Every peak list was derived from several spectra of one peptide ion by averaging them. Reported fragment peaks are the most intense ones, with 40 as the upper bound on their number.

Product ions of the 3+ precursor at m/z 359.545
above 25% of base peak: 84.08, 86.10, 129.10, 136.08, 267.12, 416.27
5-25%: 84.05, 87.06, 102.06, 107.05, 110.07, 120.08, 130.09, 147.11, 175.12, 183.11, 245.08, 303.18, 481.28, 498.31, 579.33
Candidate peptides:
* KALNAYLQR [99%]
Molecular formula: C48H81N15O13; Matched intensity: 63%; Source protein: Threonine--tRNA ligase (thrS, P0A8M3); Position in protein: 227-235; Organism: Escherichia coli; Residues the ladder does not order: K1-A5
Peak labels: 175.12 -> y1, 303.18 -> y2, 416.27 -> y3, 579.33 -> y4, 498.31 -> b5, 183.11 -> b2-NH3, 481.28 -> b5-NH3, 84.05 -> immonium Q-NH3, 84.08 -> immonium K-NH3, 86.10 -> immonium L/I, 87.06 -> immonium N, 136.08 -> immonium Y

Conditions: The sample was obtained from Escherichia coli. Precursors were fragmented using HCD.